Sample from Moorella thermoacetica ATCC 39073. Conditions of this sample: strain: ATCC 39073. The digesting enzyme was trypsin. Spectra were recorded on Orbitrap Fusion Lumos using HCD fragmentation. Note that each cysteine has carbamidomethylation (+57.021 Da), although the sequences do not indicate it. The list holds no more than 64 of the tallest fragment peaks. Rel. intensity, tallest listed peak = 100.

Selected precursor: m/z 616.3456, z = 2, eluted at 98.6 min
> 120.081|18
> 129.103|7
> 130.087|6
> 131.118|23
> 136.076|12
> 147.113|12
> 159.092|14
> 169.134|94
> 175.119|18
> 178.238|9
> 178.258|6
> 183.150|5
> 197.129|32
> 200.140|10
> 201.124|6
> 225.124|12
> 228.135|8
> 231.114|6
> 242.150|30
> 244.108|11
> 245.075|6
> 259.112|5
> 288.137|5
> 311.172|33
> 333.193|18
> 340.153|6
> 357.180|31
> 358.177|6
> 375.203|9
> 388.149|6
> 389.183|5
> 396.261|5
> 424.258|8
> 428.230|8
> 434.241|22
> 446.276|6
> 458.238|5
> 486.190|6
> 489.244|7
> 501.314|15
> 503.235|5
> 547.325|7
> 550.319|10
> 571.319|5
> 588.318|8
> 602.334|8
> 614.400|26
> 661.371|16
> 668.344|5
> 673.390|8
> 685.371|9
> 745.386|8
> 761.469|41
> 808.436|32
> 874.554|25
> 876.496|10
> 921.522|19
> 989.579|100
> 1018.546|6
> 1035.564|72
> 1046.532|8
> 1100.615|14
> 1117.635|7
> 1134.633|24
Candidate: PVNLFNITWK (high)
Mods: none; Error: +0.4 ppm; Matched intensity: 49%; Observed mass: 1230.677 Da; Termini: one end was not made by the enzyme; Order not shown by the fragments: none
Peak identities:
> 120.081|18 = immonium F
> 129.103|7 = y1-18
> 130.087|6 = y1-17
> 131.118|23 = n/a
> 136.076|12 = n/a
> 147.113|12 = y1
> 159.092|14 = immonium W
> 169.134|94 = a2
> 175.119|18 = n/a
> 178.238|9 = n/a
> 178.258|6 = n/a
> 183.150|5 = n/a
> 197.129|32 = b2
> 200.140|10 = internal NL-28
> 201.124|6 = n/a
> 225.124|12 = n/a
> 228.135|8 = internal NL
> 231.114|6 = n/a
> 242.150|30 = n/a
> 244.108|11 = n/a
> 245.075|6 = n/a
> 259.112|5 = n/a
> 288.137|5 = internal TW
> 311.172|33 = b3
> 333.193|18 = y2
> 340.153|6 = n/a
> 357.180|31 = n/a
> 358.177|6 = n/a
> 375.203|9 = internal NLF
> 388.149|6 = n/a
> 389.183|5 = n/a
> 396.261|5 = a4
> 424.258|8 = b4
> 428.230|8 = n/a
> 434.241|22 = y3
> 446.276|6 = n/a
> 458.238|5 = n/a
> 486.190|6 = n/a
> 489.244|7 = internal NLFN
> 501.314|15 = n/a
> 503.235|5 = n/a
> 547.325|7 = y4
> 550.319|10 = n/a
> 571.319|5 = b5
> 588.318|8 = n/a
> 602.334|8 = n/a
> 614.400|26 = n/a
> 661.371|16 = y5
> 668.344|5 = b6-17
> 673.390|8 = n/a
> 685.371|9 = b6
> 745.386|8 = n/a
> 761.469|41 = n/a
> 808.436|32 = y6
> 874.554|25 = n/a
> 876.496|10 = n/a
> 921.522|19 = y7
> 989.579|100 = n/a
> 1018.546|6 = y8-17
> 1035.564|72 = y8
> 1046.532|8 = n/a
> 1100.615|14 = n/a
> 1117.635|7 = n/a
> 1134.633|24 = y9